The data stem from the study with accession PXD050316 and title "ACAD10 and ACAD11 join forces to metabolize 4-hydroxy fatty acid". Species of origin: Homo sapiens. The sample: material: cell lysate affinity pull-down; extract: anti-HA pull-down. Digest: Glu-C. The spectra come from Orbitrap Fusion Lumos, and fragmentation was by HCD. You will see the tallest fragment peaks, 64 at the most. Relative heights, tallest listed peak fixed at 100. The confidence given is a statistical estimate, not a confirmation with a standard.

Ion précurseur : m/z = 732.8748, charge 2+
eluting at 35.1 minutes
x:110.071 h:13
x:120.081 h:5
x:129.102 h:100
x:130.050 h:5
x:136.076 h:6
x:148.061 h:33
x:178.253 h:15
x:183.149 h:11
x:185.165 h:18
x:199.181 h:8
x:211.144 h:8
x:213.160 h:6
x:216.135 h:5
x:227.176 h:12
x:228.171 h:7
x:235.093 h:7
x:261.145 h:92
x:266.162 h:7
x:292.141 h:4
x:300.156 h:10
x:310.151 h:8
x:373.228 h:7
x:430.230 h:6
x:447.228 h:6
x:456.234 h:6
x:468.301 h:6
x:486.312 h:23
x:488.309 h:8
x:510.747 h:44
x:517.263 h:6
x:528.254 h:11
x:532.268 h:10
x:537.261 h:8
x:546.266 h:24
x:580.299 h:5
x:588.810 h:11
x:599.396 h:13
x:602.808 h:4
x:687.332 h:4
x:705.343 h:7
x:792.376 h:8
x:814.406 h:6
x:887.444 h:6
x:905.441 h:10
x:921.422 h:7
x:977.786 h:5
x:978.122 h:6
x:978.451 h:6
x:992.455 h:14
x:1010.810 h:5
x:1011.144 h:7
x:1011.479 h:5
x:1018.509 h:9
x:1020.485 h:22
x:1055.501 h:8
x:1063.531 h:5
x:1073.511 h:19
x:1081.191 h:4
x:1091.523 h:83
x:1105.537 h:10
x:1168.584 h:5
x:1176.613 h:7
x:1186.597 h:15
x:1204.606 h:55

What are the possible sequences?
{"VSKDSSTSLDAIIE": 0.98}

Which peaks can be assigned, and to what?
261.15 is y2 | 1091.52 is b11 | 1204.61 is b12 | 510.75 is b10 2+ | 148.06 is y1 | 546.27 is b11 2+ | 1020.49 is b10 | 1073.51 is b11-H2O | 1186.60 is b12-H2O | 227.18 is internal-II | 300.16 is internal-LDA | 537.26 is b11-H2O 2+ | 199.18 is internal-II-CO | 792.38 is b8 | 705.34 is b7 | 1176.61 is a12 | 887.44 is b9-H2O | 517.26 is b5 | 430.23 is b4 | 130.05 is y1-H2O | 1063.53 is a11 | 216.14 is internal-SK | 687.33 is b7-H2O | 602.81 is b12 2+